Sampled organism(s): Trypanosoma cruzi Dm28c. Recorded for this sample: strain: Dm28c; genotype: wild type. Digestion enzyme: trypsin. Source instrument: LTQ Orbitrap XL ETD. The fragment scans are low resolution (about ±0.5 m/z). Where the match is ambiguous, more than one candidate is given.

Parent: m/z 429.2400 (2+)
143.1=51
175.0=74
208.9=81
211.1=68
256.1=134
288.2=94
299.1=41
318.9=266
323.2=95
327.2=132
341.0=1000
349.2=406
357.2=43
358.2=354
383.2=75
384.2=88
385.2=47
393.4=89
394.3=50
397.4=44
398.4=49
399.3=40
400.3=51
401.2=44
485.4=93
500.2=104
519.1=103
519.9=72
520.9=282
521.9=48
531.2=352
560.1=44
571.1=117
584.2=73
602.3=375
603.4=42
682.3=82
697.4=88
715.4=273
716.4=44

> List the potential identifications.
* AALATPEGK - firm

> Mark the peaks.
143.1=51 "b2"
175.0=74 "n/a"
208.9=81 "n/a"
211.1=68 "n/a"
256.1=134 "b3"
288.2=94 "n/a"
299.1=41 "a4"
318.9=266 "n/a"
323.2=95 "n/a"
327.2=132 "b4"
341.0=1000 "n/a"
349.2=406 "y7-H2O++"
357.2=43 "n/a"
358.2=354 "y7++"
383.2=75 "n/a"
384.2=88 "n/a"
385.2=47 "n/a"
393.4=89 "n/a"
394.3=50 "n/a"
397.4=44 "n/a"
398.4=49 "n/a"
399.3=40 "n/a"
400.3=51 "a5"
401.2=44 "n/a"
485.4=93 "n/a"
500.2=104 "n/a"
519.1=103 "n/a"
519.9=72 "n/a"
520.9=282 "n/a"
521.9=48 "n/a"
531.2=352 "y5"
560.1=44 "n/a"
571.1=117 "n/a"
584.2=73 "y6-H2O"
602.3=375 "y6"
603.4=42 "y6 isotope"
682.3=82 "n/a"
697.4=88 "y7-H2O"
715.4=273 "y7"
716.4=44 "y7 isotope"

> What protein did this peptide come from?
Alanine aminotransferase (TCDM_05026, V5BJS7), residues 41 to 49.

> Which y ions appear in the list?
y5, y6 and y7.

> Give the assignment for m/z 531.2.
The identity of the m/z 531.2 peak is y5: the last 5 residues (TPEGK), charge 1+.